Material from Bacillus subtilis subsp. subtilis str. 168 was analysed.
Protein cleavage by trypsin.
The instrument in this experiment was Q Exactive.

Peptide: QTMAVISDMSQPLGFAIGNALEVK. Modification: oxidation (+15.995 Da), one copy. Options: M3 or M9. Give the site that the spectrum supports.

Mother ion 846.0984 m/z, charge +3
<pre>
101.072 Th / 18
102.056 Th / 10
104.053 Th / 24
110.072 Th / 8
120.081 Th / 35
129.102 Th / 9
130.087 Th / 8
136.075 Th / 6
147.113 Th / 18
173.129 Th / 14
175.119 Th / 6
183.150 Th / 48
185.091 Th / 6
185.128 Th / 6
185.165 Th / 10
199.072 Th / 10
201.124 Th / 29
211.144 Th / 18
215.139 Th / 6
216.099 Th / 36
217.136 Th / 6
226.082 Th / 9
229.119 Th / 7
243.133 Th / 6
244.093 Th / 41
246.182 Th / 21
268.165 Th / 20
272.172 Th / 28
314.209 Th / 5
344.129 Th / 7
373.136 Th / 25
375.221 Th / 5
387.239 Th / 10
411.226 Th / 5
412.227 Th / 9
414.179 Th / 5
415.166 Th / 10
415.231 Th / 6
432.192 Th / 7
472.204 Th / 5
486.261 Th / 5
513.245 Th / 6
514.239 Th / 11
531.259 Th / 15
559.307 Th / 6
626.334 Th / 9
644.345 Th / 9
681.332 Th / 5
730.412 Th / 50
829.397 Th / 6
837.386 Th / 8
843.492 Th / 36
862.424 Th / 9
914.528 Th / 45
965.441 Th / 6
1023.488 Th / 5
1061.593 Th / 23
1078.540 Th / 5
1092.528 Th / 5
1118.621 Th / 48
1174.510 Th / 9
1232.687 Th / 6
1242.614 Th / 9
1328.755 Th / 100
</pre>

On the basis of b4 at 432.192, b5 at 531.259 and b6 at 644.345, the site that fits is M9, not M3. The modification sits at M9, so the peptide is QTMAVISDM[+15.9949]SQPLGFAIGNALEVK.

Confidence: 99%
Ions assigned:
101.072: a1
102.056: imm(E)
104.053: imm(M)
120.081: imm(F)
129.102: y1-H2O
130.087: y1-NH3
147.113: y1
173.129: IS-CO internal
183.150: PL-CO internal
185.128: AI internal
201.124: IS internal
211.144: PL internal
215.139: LE-CO internal
216.099: SQ internal
229.119: EV internal
243.133: LE internal
246.182: y2
268.165: PLG internal
344.129: b3-NH3
375.221: y3
414.179: b4-H2O
415.166: b4-NH3
415.231: PLGF internal
432.192: b4
513.245: b5-H2O
514.239: b5-NH3
531.259: b5
626.334: b6-H2O
644.345: b6
730.412: y7
843.492: y8
914.528: y9
1061.593: y10
1118.621: y11
1328.755: y13